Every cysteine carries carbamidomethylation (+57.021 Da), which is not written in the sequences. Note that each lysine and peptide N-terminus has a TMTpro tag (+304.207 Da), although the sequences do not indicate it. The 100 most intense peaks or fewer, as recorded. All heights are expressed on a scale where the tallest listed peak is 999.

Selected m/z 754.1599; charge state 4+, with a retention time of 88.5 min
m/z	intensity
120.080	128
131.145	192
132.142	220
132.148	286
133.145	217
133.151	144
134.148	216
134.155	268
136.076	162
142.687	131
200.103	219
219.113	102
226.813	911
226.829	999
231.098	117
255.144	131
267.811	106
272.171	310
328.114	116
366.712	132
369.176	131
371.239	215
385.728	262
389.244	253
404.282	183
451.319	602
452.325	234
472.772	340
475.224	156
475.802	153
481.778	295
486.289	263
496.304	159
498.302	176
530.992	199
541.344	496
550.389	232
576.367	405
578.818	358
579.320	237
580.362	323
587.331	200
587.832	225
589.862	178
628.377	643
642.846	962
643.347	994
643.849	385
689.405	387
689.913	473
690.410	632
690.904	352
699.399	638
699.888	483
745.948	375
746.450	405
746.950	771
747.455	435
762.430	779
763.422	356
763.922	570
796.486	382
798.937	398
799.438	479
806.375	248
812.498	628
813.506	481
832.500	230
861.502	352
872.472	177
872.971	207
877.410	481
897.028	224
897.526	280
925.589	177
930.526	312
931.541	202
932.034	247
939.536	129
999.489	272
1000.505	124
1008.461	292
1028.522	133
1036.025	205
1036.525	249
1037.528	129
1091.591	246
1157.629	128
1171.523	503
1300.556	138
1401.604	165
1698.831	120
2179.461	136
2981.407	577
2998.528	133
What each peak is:
272.171 y2 +PR
371.239 y3 +V
541.344 y5 +GI
628.377 y6 +S
812.498 y8 +LA
925.589 y9 +I
385.728 b4 2+
578.818 b8 2+
642.846 b9 2+ +Q
763.422 b11 2+ +LQ
798.937 b12 2+ +A
872.472 b13 2+ +F
255.144 y2-NH3
1036.025 b16-H2O 2+
120.080 F immonium
131.145 tag reporter
132.142 tag reporter
132.148 tag reporter
133.145 tag reporter
133.151 tag reporter
134.148 tag reporter
134.155 tag reporter
579.320 b8 2+ M+1
643.347 b9 2+ M+1
643.849 b9 2+ M+2
763.922 b11 2+ M+1
799.438 b12 2+ M+1
813.506 y8 M+1
872.971 b13 2+ M+1
1036.525 b16-H2O 2+ M+1
Proposed sequence: LNHTVTADQLQAFDETILASGIVPR [firm, 99%]
Monoisotopic mass: 3012.6205 Da; Bonds covered: 12 of 24; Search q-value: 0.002; Neutral mass: 3012.610 Da

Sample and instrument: Cleaved with trypsin. Mass spectrometer used: Orbitrap Fusion Lumos.